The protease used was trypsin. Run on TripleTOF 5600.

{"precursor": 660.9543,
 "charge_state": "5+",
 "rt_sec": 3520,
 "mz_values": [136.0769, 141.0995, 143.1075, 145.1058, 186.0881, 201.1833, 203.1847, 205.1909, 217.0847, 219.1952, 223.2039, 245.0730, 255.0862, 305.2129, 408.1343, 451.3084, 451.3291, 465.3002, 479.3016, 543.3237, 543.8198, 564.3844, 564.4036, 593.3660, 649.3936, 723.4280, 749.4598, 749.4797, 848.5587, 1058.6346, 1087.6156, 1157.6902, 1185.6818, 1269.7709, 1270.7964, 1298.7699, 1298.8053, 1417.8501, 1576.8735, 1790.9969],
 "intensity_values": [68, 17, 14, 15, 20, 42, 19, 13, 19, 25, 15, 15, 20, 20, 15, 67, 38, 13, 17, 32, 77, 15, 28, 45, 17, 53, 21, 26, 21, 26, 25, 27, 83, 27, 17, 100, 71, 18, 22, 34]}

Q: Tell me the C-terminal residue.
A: Lysine [K].

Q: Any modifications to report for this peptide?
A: Yes. To report: an iTRAQ 8-plex tag on the N-terminus, an iTRAQ 8-plex tag on K1 and an iTRAQ 8-plex tag on K21.

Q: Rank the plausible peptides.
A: [+304.2054]-K[+304.2054]GYEVLFMVDAIDEYAVGQLK[+304.2054] (0.99)

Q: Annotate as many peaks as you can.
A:
543.8198,b4^2
1298.8053,b6
136.0769,Imm-Y
723.4280,b7^2
593.3660,b5^2
1790.9969,b10
564.4036,y2
749.4797,y4
1576.8735,b8
848.5587,y5
305.2129,whole tag
479.3016,b3^2
1270.7964,a6

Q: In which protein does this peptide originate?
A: Histidine kinase/HSP90-like ATPase domain-containing protein (Ahy_B01g052015, A0A445AND8), residues 485 to 505 (shared; other genes: 3).

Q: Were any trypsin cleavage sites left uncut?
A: 1 (after K1).